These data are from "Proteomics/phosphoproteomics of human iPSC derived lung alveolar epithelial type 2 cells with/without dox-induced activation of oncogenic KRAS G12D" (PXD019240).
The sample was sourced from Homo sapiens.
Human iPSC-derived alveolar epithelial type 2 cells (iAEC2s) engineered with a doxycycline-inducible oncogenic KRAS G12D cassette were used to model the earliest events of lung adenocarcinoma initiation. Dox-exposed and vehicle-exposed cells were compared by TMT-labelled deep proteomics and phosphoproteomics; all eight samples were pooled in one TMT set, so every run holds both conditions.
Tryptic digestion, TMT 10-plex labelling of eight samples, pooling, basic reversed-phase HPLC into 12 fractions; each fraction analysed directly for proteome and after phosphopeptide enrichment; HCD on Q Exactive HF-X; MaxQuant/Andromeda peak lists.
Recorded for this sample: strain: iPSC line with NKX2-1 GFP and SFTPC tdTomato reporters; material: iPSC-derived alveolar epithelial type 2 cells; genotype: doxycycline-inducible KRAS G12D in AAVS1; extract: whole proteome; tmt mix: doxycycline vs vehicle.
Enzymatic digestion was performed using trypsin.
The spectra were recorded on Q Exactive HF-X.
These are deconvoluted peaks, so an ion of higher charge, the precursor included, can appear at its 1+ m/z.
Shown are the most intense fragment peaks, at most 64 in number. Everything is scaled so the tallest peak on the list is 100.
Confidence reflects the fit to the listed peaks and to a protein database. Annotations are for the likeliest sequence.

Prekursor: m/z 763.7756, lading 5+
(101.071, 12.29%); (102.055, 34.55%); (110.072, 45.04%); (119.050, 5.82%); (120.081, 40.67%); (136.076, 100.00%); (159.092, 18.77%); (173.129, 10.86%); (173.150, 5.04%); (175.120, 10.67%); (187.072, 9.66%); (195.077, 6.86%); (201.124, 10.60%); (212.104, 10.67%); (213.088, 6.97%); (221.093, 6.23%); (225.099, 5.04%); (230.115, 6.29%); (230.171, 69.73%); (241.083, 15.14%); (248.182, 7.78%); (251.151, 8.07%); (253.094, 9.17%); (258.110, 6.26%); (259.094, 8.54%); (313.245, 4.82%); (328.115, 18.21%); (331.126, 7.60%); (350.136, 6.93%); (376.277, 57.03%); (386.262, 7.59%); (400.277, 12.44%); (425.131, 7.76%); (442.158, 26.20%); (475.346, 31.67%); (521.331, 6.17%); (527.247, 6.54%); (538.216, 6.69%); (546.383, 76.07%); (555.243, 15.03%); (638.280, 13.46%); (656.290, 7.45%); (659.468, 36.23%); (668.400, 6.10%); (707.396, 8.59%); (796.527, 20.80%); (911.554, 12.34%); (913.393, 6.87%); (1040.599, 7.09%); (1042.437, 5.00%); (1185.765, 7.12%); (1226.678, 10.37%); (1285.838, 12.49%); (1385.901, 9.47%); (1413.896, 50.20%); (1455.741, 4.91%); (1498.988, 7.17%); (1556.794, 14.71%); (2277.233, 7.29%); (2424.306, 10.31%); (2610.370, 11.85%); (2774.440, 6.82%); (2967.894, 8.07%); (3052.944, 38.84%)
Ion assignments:
376.277	y1 +K[TMT6plex]
475.346	y2 +V
546.383	y3 +A
659.468	y4 +L
796.527	y5 +H
911.554	y6 +D
1040.599	y7 +E
1226.678	y8 +W
1455.741	y10 +ND
1556.794	y11 +T
2277.233	y15
2424.306	y16 +F
2610.370	y18 +GE
212.104	b2 +NP
442.158	b4 +DD
555.243	b5 +I
656.290	b6 +T
913.393	b8 +QE
1042.437	b9 +E
195.077	b2-NH3
425.131	b4-NH3
538.216	b5-NH3
638.280	b6-H2O
527.247	a5
173.129	int(SL-CO)
187.072	int(GE)
201.124	int(SL)
213.088	int(PD)
221.093	int(YG)
225.099	int(DH-CO)
230.115	int(TQ)
241.083	int(EE-H2O)
251.151	int(HL)
253.094	int(DH)
258.110	int(QE)
259.094	int(EE)
328.115	int(PDD)
331.126	int(TND)
350.136	int(EYG)
521.331	int(YK[TMT6plex])
668.400	int(FYK[TMT6plex])
101.071	Imm-Q
102.055	Imm-E
110.072	Imm-H
120.081	Imm-F
136.076	Imm-Y
159.092	Imm-W
230.171	tag ion
Sequence: NPDDITQEEYGEFYK[TMT6plex]SLTNDWEDHLAVK[TMT6plex]
Estimated probability: 99%
Formula: C165[13C]8H254N38[15N]2O57
Monoisotopic mass: 3813.8416 Da
Bond coverage: 19 of 27
Source protein: Heat shock protein HSP 90-beta (HSP90AB1, P08238)
Taxon: Homo sapiens
Observed mass: 3813.842 Da